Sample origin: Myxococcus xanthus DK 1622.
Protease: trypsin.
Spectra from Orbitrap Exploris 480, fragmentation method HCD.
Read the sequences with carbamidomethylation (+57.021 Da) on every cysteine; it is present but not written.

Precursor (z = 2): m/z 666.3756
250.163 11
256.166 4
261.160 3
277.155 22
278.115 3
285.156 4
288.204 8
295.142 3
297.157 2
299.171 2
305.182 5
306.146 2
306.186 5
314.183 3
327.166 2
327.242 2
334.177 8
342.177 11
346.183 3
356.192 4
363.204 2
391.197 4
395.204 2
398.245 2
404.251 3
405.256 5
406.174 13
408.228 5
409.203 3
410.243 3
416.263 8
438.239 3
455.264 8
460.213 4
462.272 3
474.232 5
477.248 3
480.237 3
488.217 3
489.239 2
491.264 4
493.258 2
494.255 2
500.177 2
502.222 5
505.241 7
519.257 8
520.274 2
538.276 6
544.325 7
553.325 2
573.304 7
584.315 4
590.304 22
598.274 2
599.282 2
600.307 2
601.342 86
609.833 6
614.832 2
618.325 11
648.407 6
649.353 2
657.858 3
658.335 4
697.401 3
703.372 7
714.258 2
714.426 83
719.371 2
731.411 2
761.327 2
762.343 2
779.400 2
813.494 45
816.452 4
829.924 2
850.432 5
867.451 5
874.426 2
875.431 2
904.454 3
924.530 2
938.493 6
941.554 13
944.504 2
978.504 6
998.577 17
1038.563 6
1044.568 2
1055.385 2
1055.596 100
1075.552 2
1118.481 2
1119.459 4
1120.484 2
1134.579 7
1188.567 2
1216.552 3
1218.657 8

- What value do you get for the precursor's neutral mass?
  The value is 1330.737 Da, the product of (m/z − 1.00728) and 2.

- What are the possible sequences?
  LYGGQVIGQQLR
Reliability: 99%

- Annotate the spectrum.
  288.204 y2 +LR
416.263 y3 +Q
544.325 y4 +Q
601.342 y5 +G
714.426 y6 +I
813.494 y7 +V
941.554 y8 +Q
998.577 y9 +G
1055.596 y10 +G
1218.657 y11 +Y
609.833 y11^2+
277.155 b2 +LY
334.177 b3 +G
391.197 b4 +G
519.257 b5 +Q
618.325 b6 +V
731.411 b7 +I
584.315 y5-17
697.401 y6-17
924.530 y8-17
1038.563 y10-17
363.204 a4
491.264 a5
657.858 precursor-17^2+
278.115 int. YGG
285.156 int. GQV
299.171 int. IGQ
342.177 int. GGQV
406.174 int. YGGQ

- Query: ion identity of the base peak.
  m/z 1055.596 is y10: the last 10 residues (GGQVIGQQLR), charge 1+.